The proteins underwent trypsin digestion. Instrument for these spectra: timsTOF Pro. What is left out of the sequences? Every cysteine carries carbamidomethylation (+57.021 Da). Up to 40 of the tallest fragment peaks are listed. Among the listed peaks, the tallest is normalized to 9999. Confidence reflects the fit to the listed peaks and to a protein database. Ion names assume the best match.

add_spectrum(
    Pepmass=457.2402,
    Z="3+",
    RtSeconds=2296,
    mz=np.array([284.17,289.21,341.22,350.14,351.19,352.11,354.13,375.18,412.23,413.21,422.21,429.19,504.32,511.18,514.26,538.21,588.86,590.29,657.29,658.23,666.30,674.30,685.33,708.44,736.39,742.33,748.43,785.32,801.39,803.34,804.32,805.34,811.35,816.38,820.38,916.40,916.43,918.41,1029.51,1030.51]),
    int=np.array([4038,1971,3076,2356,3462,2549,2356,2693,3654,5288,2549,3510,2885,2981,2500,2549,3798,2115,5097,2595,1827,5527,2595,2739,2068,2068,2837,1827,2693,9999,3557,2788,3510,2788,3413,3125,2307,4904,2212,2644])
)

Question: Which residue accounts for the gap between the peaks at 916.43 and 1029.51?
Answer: Taking the difference yields 113.08, in agreement with leucine or isoleucine (L/I), residue mass 113.08.

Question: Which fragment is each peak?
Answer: y2 = 284.17, b3 = 341.22, y3 = 413.21, y4 = 514.26, y5 = 674.30, y6-H2O = 785.32, y6 = 803.34, y7 = 916.43, y8 = 1029.51, y8 isotope = 1030.51

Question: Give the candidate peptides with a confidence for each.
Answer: IQVILECTEHK
Confidence: secure
Could also be: none

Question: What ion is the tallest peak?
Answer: Peak at m/z 803.34, assigned y6: the last 6 residues (ECTEHK), charge 1+.